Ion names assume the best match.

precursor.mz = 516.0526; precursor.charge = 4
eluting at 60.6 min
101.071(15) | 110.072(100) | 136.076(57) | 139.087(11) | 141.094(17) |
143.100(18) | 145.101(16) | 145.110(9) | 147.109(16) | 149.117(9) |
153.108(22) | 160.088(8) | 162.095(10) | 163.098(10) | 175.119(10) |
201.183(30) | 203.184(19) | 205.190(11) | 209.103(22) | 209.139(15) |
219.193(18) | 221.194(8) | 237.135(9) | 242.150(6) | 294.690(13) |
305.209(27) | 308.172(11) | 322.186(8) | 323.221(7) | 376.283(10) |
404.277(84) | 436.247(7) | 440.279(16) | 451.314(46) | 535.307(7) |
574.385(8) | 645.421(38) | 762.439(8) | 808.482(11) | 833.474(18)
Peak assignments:
ion	m/z
imm(Q)	101.07
imm(H)	110.07
imm(Y)	136.08
internal AH	209.10
internal HV-CO	209.14
internal HV	237.14
internal IQ	242.15
y2²⁺	294.69
whole tag	305.21
internal AHV	308.17
internal LAH	322.19
a1	376.28
b1	404.28
y1	451.31
y7²⁺	535.31
b3	645.42
y4	762.44
b4	808.48
y5	833.47
Candidate: [+304.2054]-VIQYLAHVASSHK[+304.2054]
Certainty: 0.99
Alternatives: -
Modified residues: an iTRAQ 8-plex tag on the N-terminus and an iTRAQ 8-plex tag on K13 | Elemental formula: C80[13C]14H153N25[15N]2O24 | Bond coverage: 8 of 12 | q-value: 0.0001 | Species: Homo sapiens | Precursor neutral mass: 2060.181 Da | Order not shown by the fragments: I2-Q3, L5-A6, H7-V8

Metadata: Sample organism: Homo sapiens. Enzymatic digestion was performed using trypsin. Mass spectrometer: Q Exactive.